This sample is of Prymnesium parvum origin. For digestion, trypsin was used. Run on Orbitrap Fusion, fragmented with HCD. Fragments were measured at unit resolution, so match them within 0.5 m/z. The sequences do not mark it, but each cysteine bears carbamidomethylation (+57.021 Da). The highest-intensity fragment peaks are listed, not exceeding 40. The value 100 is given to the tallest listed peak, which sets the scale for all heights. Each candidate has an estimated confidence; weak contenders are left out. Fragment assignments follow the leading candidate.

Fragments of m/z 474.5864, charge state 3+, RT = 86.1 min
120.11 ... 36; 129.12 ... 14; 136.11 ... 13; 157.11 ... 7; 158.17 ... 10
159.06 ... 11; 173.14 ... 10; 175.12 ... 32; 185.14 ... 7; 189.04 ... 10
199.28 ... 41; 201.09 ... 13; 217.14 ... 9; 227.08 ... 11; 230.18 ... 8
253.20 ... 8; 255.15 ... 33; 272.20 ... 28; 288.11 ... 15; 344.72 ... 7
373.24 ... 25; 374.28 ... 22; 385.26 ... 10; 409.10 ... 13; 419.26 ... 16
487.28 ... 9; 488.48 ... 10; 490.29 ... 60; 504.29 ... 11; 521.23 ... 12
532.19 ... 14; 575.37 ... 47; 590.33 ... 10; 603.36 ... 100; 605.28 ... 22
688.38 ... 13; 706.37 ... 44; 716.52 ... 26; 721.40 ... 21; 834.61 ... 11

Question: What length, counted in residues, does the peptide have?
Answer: 12 residues long.

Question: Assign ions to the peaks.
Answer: y1 +R (175.12); y2 +P (272.20); y3 +F (419.26); y4 +A (490.29); y5 +D (605.28); y6 +T (706.37); b3 +LRD (385.26); b4 +F (532.19); b5 +A (603.36); b6 +I (716.52); b7^2 +T (409.10); y1-18 (157.11); y2-17 (255.15); y6-18^2 (344.72); b2-17 (253.20); a4 (504.29); a5 or b10^2 (575.37); y6-18 or a6 (688.38); immonium F (120.11)

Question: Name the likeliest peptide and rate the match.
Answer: LRDFAITDAFPR
How sure: very high

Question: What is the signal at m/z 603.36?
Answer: At m/z 603.36 the ion is b5, which denotes the first 5 residues (LRDFA), charge 1+.

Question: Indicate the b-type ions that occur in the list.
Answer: b3, b4, b5, b6 and b7.